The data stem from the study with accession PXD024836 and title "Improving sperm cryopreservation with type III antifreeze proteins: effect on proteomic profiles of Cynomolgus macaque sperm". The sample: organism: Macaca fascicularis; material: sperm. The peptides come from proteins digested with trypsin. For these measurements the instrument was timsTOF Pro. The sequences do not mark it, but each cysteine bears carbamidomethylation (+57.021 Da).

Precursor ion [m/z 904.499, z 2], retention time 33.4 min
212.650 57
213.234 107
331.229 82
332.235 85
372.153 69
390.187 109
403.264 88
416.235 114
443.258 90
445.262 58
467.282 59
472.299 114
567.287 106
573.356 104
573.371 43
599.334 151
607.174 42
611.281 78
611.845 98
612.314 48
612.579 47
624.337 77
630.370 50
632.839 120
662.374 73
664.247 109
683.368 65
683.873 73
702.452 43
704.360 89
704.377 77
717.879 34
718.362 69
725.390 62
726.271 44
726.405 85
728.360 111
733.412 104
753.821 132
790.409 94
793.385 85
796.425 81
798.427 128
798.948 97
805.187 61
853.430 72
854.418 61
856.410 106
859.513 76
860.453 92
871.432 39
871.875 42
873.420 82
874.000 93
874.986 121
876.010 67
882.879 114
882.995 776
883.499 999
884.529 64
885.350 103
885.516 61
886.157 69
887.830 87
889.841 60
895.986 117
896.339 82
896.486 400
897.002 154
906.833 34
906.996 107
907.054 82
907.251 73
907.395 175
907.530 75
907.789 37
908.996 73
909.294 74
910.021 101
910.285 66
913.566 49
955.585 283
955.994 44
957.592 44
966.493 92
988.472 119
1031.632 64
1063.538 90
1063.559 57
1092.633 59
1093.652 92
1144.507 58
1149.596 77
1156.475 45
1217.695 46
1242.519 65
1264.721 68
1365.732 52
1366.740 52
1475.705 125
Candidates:
- VIMVTGDHPITAK(+43.01)AIAK [doubtful, 25%]
- VIMVTGDHPITAKAIAK(+43.01) [doubtful, 10%]
- other [leaning, 65%]
These differ only in where the modification sits.
Precursor neutral mass: 1806.983 Da
Labelled peaks (first sequence): y3 at 331.229, y5 at 573.371, y9 at 955.585, y10 at 1092.633, y12 at 1264.721, y12++ at 632.839, y13 at 1365.732, y13++ at 683.368, y15++ at 798.427, b4 at 443.258, b8 at 853.430, b10 at 1063.559, y12-NH3++ at 624.337, p-NH3++ at 895.986, y13++ isotope at 683.873, y13 isotope at 1366.740